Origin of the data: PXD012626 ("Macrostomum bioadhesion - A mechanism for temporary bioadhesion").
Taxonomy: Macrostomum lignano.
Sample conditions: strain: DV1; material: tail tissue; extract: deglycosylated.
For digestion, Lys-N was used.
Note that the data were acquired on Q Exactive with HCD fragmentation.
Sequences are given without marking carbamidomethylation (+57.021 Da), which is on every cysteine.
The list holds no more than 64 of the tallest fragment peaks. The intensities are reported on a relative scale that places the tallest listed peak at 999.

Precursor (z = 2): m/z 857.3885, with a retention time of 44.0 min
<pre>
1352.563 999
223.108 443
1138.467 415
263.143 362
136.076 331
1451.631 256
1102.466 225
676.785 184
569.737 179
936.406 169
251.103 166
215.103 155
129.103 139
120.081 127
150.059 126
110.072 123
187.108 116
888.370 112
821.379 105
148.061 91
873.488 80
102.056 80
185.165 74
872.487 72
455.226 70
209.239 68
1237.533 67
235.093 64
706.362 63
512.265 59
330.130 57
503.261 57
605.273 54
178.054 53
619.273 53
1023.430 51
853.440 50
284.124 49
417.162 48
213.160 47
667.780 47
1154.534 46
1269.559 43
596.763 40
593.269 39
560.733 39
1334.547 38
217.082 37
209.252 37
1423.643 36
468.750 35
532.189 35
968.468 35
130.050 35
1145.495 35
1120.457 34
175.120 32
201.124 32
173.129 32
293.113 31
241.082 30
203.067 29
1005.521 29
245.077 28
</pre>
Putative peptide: SYGERLDDSDVDVIM, probability 99%
Mods: none
Share of listed intensity explained: 68%
Bonds covered: 9 of 14
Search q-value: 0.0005
Measured neutral mass: 1712.762 Da
Cleavage: one end was not made by the enzyme
Order taken from the database: S1-Y2, G3-R5, L6-D7, S9-D10
Annotation: {"y1": 150.059, "y2": 263.143, "b2": 251.103, "b5": 593.269, "b7": 821.379, "b8": 936.406, "b10": 1138.467, "b10^2+": 569.737, "b11": 1237.533, "b11^2+": 619.273, "b12": 1352.563, "b12^2+": 676.785, "b13": 1451.631, "b10-18": 1120.457, "b10-18^2+": 560.733, "b12-18": 1334.547, "b12-18^2+": 667.780, "a2": 223.108, "a13": 1423.643, "internal-VI-28": 185.165, "internal-DV-28": 187.108, "internal-DS": 203.067, "internal-VI": 213.160, "internal-DV": 215.103, "internal-DVD": 330.130, "internal-DSDV": 417.162, "imm(E)": 102.056, "imm(Y)": 136.076}